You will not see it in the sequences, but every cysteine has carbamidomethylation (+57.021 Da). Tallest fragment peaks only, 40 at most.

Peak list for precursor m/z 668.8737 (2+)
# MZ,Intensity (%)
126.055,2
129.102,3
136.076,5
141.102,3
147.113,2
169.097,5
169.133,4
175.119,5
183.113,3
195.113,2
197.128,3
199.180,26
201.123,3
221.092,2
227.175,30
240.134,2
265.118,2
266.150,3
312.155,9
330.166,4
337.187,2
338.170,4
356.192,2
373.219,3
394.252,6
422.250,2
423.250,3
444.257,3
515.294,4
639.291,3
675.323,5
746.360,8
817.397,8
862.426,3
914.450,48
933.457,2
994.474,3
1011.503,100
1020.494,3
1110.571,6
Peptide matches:
1. IIVPPAACAAPTR	0.99
Formula: C59H101N17O16S
Calculated mass: 1335.7333 Da
Precursor mass error: -0.3 ppm
Backbone bonds with an ion: 10 of 12
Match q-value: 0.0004
Neutral mass: 1335.733 Da
Residues whose order the peaks leave open: P11-T12
Interpreted peaks:
1011.503	y10
914.450	y9
227.175	b2
199.180	a2
817.397	y8
746.360	y7
1110.571	y11
675.323	y6
175.119	y1
169.097	PA internal
338.170	y6++
169.133	VP-CO internal
515.294	y5
373.219	y3
141.102	PA-CO internal
994.474	y10-NH3
444.257	y4
266.150	PPA internal
197.128	VP internal
240.134	PAA internal
337.187	PPAA internal
195.113	PP internal
356.192	y3-NH3

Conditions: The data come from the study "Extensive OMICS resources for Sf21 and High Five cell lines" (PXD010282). Species listed for the study: Spodoptera frugiperda and Trichoplusia ni. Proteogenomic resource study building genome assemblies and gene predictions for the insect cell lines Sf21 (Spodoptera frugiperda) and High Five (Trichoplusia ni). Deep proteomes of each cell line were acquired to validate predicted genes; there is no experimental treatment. Sample conditions: strain: Sf21; material: cells; extract: tryptic peptides, high pH reversed-phase prefractionated; method: MaxQuant Andromeda peak list, HCD FTMS. The sample was digested using trypsin. Multiply charged fragments may be listed at their singly charged m/z, since the data were charge-deconvoluted.